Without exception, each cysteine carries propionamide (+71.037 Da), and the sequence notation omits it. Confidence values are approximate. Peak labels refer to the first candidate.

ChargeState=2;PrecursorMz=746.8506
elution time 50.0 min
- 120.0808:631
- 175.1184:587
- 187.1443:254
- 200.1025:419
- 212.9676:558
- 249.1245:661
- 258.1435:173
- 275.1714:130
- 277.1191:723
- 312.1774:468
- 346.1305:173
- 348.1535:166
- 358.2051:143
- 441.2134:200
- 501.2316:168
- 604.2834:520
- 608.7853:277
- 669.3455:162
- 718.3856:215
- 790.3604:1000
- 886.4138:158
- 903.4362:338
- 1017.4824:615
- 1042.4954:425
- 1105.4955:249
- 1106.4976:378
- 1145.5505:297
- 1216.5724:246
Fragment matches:
y1 +R: 175.1184
y2 +H: 312.1774
y3 +E: 441.2134
y4 +Y: 604.2834
y5 +W: 790.3604
y6 +I: 903.4362
y7 +N: 1017.4824
y8 +Q: 1145.5505
y9 +A: 1216.5724
y9^2: 608.7853
b2 +FE: 277.1191
b3 +A: 348.1535
y6-17: 886.4138
a2: 249.1245
internal AQ: 200.1025
Imm-F: 120.0808
Leading candidate: FEAQNIWYEHR
Estimated confidence: secure
Formula: C69H93N19O19
Precursor error: -1.9 ppm
Share of listed intensity explained: 71%
Bonds covered: 9 of 10
Protein's organism: Bos taurus
Neutral mass: 1491.687 Da
Residues the ladder does not order: F1-E2

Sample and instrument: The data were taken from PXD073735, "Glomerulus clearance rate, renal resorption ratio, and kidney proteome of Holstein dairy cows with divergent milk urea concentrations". The sample is from Bos taurus. Recorded for this sample: strain: German Holstein; material: kidney cortex and medulla; medium: total mixed ration, 15% crude protein. Proteolysis was carried out with trypsin. MS/MS acquired on Q Exactive HF.